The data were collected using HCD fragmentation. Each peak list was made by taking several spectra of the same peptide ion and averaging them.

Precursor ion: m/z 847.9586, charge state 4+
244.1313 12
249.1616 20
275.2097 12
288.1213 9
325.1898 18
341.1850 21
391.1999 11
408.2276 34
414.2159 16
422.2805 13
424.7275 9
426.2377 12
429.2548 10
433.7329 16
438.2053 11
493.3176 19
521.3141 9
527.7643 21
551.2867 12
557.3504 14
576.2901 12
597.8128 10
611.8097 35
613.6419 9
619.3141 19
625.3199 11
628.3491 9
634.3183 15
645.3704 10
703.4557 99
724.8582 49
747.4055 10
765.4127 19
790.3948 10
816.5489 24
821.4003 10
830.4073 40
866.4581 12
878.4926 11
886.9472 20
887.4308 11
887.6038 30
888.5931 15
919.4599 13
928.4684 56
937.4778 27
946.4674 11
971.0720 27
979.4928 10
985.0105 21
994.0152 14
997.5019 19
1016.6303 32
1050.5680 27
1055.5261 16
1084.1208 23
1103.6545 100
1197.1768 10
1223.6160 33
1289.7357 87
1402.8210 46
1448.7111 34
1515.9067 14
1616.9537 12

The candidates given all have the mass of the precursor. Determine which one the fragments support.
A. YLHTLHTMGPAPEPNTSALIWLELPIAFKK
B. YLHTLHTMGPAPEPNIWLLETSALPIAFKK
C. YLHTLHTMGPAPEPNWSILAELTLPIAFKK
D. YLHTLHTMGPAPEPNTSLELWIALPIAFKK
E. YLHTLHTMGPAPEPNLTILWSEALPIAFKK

Best fit: E
In terms of matched b and y ions, the counts are 20 for A, 23 for B, 20 for C, 21 for D and 30 for E.

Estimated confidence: 0.99
What each peak is:
* 275.2097 = y(2)
* 422.2805 = y(3)
* 493.3176 = y(4)
* 703.4557 = y(6)
* 1016.6303 = y(9)
* 1103.6545 = y(10)
* 1289.7357 = y(11)
* 645.3704 = y(11)²⁺
* 1402.8210 = y(12)
* 1515.9067 = y(13)
* 1616.9537 = y(14)
* 971.0720 = y(17)²⁺
* 1084.1208 = y(19)²⁺
* 414.2159 = b(3)
* 628.3491 = b(5)
* 765.4127 = b(6)
* 866.4581 = b(7)
* 433.7329 = b(7)²⁺
* 997.5019 = b(8)
* 527.7643 = b(9)²⁺
* 576.2901 = b(10)²⁺
* 611.8097 = b(11)²⁺
* 1448.7111 = b(13)
* 724.8582 = b(13)²⁺
* 830.4073 = b(15)²⁺
* 886.9472 = b(16)²⁺
* 937.4778 = b(17)²⁺
* 625.3199 = b(17)³⁺
* 994.0152 = b(18)²⁺
* 1050.5680 = b(19)²⁺
* 747.4055 = b(6)-H2O
* 424.7275 = b(7)-H2O²⁺
* 979.4928 = b(8)-H2O
* 821.4003 = b(15)-H2O²⁺
* 985.0105 = b(18)-H2O²⁺
* 249.1616 = a(2)
* 288.1213 = int SEA
* 325.1898 = int PNL
* 426.2377 = int PNLT
* 429.2548 = int PIAF
* 438.2053 = int PEPN
* 551.2867 = int PEPNL
* 557.3504 = int PIAFK